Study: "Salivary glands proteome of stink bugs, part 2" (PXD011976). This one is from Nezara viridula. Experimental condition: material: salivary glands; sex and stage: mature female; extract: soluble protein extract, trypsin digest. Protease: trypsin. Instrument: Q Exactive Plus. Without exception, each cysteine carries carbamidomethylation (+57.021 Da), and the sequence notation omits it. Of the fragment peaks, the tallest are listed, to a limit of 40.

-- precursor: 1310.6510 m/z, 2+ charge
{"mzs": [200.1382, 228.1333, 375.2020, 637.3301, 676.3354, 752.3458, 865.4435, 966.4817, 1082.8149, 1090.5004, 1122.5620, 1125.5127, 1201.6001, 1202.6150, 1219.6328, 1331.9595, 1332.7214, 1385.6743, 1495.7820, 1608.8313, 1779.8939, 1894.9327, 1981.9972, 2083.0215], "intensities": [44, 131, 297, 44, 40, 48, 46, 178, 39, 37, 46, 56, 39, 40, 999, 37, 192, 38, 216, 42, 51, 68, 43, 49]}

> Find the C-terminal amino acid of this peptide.
Lysine, symbol K.

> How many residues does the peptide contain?
The peptide is 23 residues long.

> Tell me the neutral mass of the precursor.
2619.287 Da, the result of (m/z minus 1.00728) times 2.

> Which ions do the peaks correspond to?
y5 (637.3301), y6 (752.3458), y7 (865.4435), y8 (966.4817), y10 (1122.5620), y11 (1219.6328), y12 (1332.7214), y13 (1495.7820), y14 (1608.8313), y16 (1779.8939), y17 (1894.9327), y18 (1981.9972), y19 (2083.0215), b2 (228.1333), b3 (375.2020), b10 (1125.5127), y11-H2O (1201.6001), y11-NH3 (1202.6150), a2 (200.1382)

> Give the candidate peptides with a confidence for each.
NLFYTSN(+0.98)GNIYLPGVTLDQFTNK (confidence 95%)

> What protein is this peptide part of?
Phosphatidylinositol diacylglycerol-lyase (NEZAVI_LOCUS3203, A0A9P0E645), residues 177 to 199.

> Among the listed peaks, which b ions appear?
b2, b3 and b10.